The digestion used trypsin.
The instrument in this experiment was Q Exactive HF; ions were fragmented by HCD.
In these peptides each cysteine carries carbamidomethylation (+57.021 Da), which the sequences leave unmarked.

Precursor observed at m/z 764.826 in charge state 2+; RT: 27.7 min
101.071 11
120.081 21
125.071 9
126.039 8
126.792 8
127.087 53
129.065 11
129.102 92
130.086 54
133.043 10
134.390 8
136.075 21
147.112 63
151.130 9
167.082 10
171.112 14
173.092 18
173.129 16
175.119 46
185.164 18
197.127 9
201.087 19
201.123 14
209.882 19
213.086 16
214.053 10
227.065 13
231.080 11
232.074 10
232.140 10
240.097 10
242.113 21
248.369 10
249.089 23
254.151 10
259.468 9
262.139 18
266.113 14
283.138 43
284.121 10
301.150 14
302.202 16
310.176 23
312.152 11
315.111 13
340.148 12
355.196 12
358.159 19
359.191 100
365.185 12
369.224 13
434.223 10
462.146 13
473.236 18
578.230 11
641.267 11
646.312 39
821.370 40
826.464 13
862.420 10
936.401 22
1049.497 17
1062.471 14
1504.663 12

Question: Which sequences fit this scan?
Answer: ACTM(+15.99)IDGGSFNPDK - 0.99

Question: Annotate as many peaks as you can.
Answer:
120.081 → imm(F)
129.102 → y_1-H2O
130.086 → y_1-NH3
133.043 → imm(C(cam))
147.112 → y_1
232.074 → b_2
262.139 → y_2
315.111 → b_3-H2O
359.191 → y_3
462.146 → b_4-H2O
473.236 → y_4
821.370 → y_8
936.401 → y_9
1049.497 → y_10

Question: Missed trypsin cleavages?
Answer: No site was missed.

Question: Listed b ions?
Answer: b2.